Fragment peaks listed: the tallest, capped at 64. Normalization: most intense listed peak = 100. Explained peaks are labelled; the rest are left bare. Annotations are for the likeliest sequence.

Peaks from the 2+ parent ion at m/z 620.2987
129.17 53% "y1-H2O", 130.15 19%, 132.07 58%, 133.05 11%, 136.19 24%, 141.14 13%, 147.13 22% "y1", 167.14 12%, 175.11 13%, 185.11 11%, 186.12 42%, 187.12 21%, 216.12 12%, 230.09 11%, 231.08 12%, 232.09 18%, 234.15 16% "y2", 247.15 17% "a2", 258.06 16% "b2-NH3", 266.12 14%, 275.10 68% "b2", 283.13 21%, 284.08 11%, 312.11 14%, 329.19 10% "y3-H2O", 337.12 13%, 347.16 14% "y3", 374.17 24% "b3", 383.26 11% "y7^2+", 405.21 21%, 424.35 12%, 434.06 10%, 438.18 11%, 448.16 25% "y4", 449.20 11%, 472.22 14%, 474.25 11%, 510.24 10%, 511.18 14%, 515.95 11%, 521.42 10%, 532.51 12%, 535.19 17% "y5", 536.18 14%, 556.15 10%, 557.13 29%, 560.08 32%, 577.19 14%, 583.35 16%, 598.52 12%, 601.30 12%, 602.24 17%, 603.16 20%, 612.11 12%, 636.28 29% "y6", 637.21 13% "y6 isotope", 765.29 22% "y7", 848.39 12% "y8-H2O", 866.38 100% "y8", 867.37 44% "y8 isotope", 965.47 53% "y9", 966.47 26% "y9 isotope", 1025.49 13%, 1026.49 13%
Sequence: NC[+57.0215]VTETSTLSK (near certain)
PTMs: carbamidomethylation on C2
Molecular formula: C49H86N14O21S
Error: +1.3 ppm
Bond coverage: 9 of 10
Measured neutral mass: 1238.583 Da
Order taken from the database: N1-C2

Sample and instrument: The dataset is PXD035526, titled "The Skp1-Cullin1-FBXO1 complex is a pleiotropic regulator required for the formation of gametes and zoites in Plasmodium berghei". This sample is of Plasmodium berghei anka origin. Recorded for this sample: strain: ANKA; extract: anti-HA co-immunoprecipitation. Fragments were measured at unit resolution, so match them within 0.5 m/z.